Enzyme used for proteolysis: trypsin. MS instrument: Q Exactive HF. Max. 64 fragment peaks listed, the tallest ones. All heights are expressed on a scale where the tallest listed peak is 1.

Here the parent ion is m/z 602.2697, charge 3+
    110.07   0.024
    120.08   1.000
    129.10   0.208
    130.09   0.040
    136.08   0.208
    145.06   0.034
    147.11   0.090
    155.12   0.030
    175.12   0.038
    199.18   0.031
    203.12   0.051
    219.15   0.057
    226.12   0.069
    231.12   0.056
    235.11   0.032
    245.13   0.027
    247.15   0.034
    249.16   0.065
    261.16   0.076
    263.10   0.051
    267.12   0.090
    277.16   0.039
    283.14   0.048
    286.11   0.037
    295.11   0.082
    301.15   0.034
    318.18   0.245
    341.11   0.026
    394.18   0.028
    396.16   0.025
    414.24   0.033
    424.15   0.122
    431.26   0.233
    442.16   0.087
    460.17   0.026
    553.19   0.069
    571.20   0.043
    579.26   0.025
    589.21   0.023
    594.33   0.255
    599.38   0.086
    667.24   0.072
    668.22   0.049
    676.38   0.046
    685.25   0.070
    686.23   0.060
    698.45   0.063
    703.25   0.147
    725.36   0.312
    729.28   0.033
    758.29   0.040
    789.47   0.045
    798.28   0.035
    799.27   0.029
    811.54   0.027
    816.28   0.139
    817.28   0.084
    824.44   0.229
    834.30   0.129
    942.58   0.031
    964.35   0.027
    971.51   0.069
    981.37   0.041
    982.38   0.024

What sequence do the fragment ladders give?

The precursor at m/z 602.2697, charge 3+, has a neutral mass of 1803.787 Da.

y ladder, read from the C-terminal end, beginning with water plus a proton (19.018):
y1 147.11: +128.09 = K
y2 261.16: +114.05 = N
y3 318.18: +57.02 = G
y4 431.26: +113.08 = L/I
y5 594.33: +163.07 = Y
y6 725.36: +131.03 = M
y7 824.44: +99.08 = V
y8 971.51: +147.07 = F
The whole peptide (MH+) lies 833.28 above the last y ion, matching residues left unassigned

Reading from the N-terminal end, the b series starts at a proton (1.007):
b 460.17: +459.16 = residues left unassigned
b 589.21: +129.04 = E
b 703.25: +114.04 = N
b 834.30: +131.05 = M
b 981.37: +147.07 = F

Partial sequence: [gap 459.16]ENMFVMYLGNK. Each L may be isoleucine.

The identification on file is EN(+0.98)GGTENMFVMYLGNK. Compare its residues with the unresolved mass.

EN(+0.98)GGT weighs 459.160, for the gap of 459.16.
Total: 1803.781 Da calculated, 1803.787 Da from the precursor.

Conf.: 95%
Peaks accounted for:
- 147.11: y_1+
- 261.16: y_2+
- 318.18: y_3+
- 431.26: y_4+
- 594.33: y_5+
- 725.36: y_6+
- 824.44: y_7+
- 971.51: y_8+
- 460.17: b_5+
- 589.21: b_6+
- 703.25: b_7+
- 834.30: b_8+
- 981.37: b_9+
- 129.10: y_1-H2O+
- 130.09: y_1-NH3+
- 301.15: y_3-NH3+
- 414.24: y_4-NH3+
- 341.11: b_4-H2O+
- 442.16: b_5-H2O+
- 571.20: b_6-H2O+
- 685.25: b_7-H2O+
- 686.23: b_7-NH3+
- 816.28: b_8-H2O+
- 817.28: b_8-NH3+
- 964.35: b_9-NH3+
- 203.12: internal-VM-CO
- 219.15: internal-FV-CO
- 231.12: internal-VM
- 247.15: internal-FV
- 249.16: internal-YL-CO
- 267.12: internal-MY-CO
- 277.16: internal-YL
- 295.11: internal-MY
- 394.18: internal-VMY
- 120.08: immonium F
- 136.08: immonium Y